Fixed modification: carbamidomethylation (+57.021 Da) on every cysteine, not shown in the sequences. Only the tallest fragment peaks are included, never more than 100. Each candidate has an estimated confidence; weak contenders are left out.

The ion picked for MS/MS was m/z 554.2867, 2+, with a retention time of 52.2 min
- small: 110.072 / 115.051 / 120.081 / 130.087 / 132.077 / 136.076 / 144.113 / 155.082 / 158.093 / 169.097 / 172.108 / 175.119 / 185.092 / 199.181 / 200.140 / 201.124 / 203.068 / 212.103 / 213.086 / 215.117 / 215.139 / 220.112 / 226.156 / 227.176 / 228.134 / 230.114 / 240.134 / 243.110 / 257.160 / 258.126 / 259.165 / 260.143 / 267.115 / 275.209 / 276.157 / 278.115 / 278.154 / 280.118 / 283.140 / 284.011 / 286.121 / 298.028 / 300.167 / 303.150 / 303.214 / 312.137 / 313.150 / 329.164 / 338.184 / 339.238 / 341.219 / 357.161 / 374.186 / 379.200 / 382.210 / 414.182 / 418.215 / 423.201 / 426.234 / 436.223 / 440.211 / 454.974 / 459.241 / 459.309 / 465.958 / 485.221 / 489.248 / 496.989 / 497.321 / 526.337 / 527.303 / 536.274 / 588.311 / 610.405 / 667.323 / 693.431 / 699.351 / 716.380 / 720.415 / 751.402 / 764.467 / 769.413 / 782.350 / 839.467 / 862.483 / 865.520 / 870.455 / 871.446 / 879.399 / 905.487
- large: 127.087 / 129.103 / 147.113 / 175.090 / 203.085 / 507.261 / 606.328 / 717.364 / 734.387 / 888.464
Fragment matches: y1 +K = 147.113; y2 +M = 278.154; y3 +T = 379.200; y4 +G = 436.223; y5 +A = 507.261; y6 +V = 606.328; y7 +Q = 734.387; y8 +K = 862.483; b1 +(+43.01)-A = 115.051; b3 +MK = 374.186; y1-H2O = 129.103; y1-NH3 = 130.087; y2-H2O = 260.143; y4-H2O = 418.215; y5-H2O = 489.248; y7-H2O = 716.380; y7-NH3 = 717.364; b3-NH3 = 357.161; b4-NH3 = 485.221; internal AGT-H2O = 212.103; internal VAG = 228.134; internal AGT = 230.114
Assignment: (+43.01)-AMKQVAGTMK [80%]; AMK(+43.01)QVAGTMK [20%]
The fragments leave the site open.
Source protein: ATP synthase F(1) complex subunit alpha, mitochondrial (ATP5F1A, P25705); Taxon: Homo sapiens

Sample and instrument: The sample comes from Homo sapiens. Recorded for this sample: strain: HEK293T; material: cells; method: Q Exactive, data-dependent MS/MS. The digest was prepared with trypsin. Fragmentation by HCD.